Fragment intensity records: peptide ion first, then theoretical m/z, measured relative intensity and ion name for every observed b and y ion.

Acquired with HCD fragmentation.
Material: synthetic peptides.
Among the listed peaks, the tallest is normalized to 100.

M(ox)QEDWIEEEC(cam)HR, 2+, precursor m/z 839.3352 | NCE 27
175.1190 | 19 "y1"
276.1013 | 38 "b2"
312.1779 | 9 "y2"
405.1439 | 25 "b3"
472.2085 | 22 "y3"
520.1708 | 38 "b4"
601.2511 | 19 "y4"
637.2670 | 6 "y9^2"
701.7883 | 12 "y10^2"
706.2501 | 19 "b5"
730.2937 | 38 "y5"
765.8175 | 6 "y11^2"
819.3342 | 12 "b6"
859.3363 | 100 "y6"
972.4203 | 66 "y7"
1158.4996 | 44 "y8"
1273.5266 | 44 "y9"
1402.5692 | 38 "y10"

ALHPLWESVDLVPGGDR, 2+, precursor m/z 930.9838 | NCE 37
175.1190 | 35 "y1"
290.1459 | 3 "y2"
322.1874 | 100 "b3"
347.1674 | 2 "y3"
404.1888 | 3 "y4"
419.2401 | 7 "b4"
501.2416 | 61 "y5"
532.3242 | 8 "b5"
600.3100 | 12 "y6"
713.3940 | 70 "y7"
718.4035 | 2 "b6"
828.4210 | 17 "y8"
847.4461 | 1 "b7"
927.4894 | 7 "y9"
1014.5214 | 23 "y10"
1143.5641 | 18 "y11"
1148.5735 | 2 "b10"
1329.6433 | 23 "y12"
1442.7274 | 8 "y13"
1539.7802 | 47 "y14"

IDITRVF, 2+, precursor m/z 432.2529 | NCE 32
166.0863 | 22 "y1"
229.1183 | 19 "b2"
265.1547 | 2 "y2"
421.2558 | 6 "y3"
522.3035 | 36 "y4"
599.3511 | 4 "b5"
635.3875 | 73 "y5"
750.4145 | 100 "y6"

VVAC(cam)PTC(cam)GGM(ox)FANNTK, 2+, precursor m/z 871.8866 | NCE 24
199.1441 | 21 "b2"
270.1812 | 17 "b3"
430.2119 | 30 "b4"
476.2463 | 10 "y4"
547.2834 | 7 "y5"
628.3123 | 8 "b6"
657.2843 | 80 "y12^2"
694.3519 | 10 "y6"
737.2996 | 75 "y13^2"
772.8182 | 43 "y14^2"
898.4088 | 8 "y8"
955.4302 | 12 "y9"
1115.4608 | 11 "y10"
1216.5085 | 9 "y11"
1313.5613 | 100 "y12"
1381.5697 | 6 "b13"
1473.5919 | 10 "y13"
1544.6290 | 8 "y14"

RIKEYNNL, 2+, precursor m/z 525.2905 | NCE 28
132.1019 | 14 "y1"
246.1448 | 46 "y2"
270.1924 | 38 "b2"
345.7003 | 9 "b5^2"
360.1878 | 9 "y3"
398.2874 | 33 "b3"
402.7218 | 60 "b6^2"
459.7432 | 86 "b7^2"
523.2511 | 5 "y4"
527.3300 | 46 "b4"
690.3933 | 49 "b5"
780.3887 | 6 "y6"
804.4363 | 100 "b6"
918.4792 | 17 "b7"

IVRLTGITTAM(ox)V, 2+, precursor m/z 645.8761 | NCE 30
118.0863 | 5 "y1"
213.1598 | 14 "b2"
265.1216 | 100 "y2"
336.1588 | 29 "y3"
369.2609 | 12 "b3"
377.2527 | 5 "b7^2"
427.7766 | 6 "b8^2"
437.2065 | 9 "y4"
478.3004 | 13 "b9^2"
513.8190 | 14 "b10^2"
538.2542 | 15 "y5"
583.3926 | 14 "b5"
587.3367 | 7 "b11^2"
640.4141 | 10 "b6"
753.4981 | 59 "b7"
854.5458 | 40 "b8"
955.5935 | 41 "b9"
1026.6306 | 97 "b10"
1078.5925 | 10 "y10"
1173.6660 | 11 "b11"

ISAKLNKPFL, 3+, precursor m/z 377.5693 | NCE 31
132.1019 | 15 "y1"
201.1234 | 4 "b2"
279.1703 | 32 "y2"
376.2231 | 100 "y3"
400.2554 | 34 "b4"
430.2737 | 53 "y7^2"
465.7922 | 12 "y8^2"
504.3181 | 25 "y4"
509.3082 | 36 "y9^2"
618.3610 | 30 "y5"
731.4450 | 43 "y6"
859.5400 | 20 "y7"

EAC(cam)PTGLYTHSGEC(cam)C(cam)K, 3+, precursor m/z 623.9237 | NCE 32
147.1128 | 7 "y1"
201.0870 | 6 "b2"
307.1435 | 7 "y2"
361.1176 | 14 "b3"
439.1682 | 9 "y7^2"
467.1741 | 9 "y3"
489.6920 | 8 "y8^2"
571.2237 | 15 "y9^2"
596.2167 | 1 "y4"
627.7657 | 6 "y10^2"
653.2382 | 12 "y5"
656.2764 | 31 "y11^2"
706.8003 | 30 "y12^2"
740.2702 | 25 "y6"
755.3267 | 100 "y13^2"
835.3420 | 10 "y14^2"
877.3291 | 15 "y7"
978.3768 | 18 "y8"
1141.4401 | 16 "y9"
1254.5242 | 2 "y10"
1311.5457 | 6 "y11"
1412.5933 | 3 "y12"

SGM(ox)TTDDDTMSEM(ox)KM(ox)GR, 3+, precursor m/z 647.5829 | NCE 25
145.0608 | 11 "b2"
232.1404 | 3 "y2"
292.0962 | 13 "b3"
327.6567 | 3 "y5^2"
379.1758 | 3 "y3"
393.1439 | 8 "b4"
435.6940 | 4 "y7^2"
494.1915 | 1 "b5"
551.7381 | 5 "y9^2"
609.2516 | 4 "y10^2"
654.3062 | 3 "y5"
666.7651 | 11 "y11^2"
724.2786 | 30 "y12^2"
774.8024 | 59 "y13^2"
825.3262 | 100 "y14^2"
870.3808 | 3 "y7"
898.8439 | 20 "y15^2"
927.3547 | 7 "y16^2"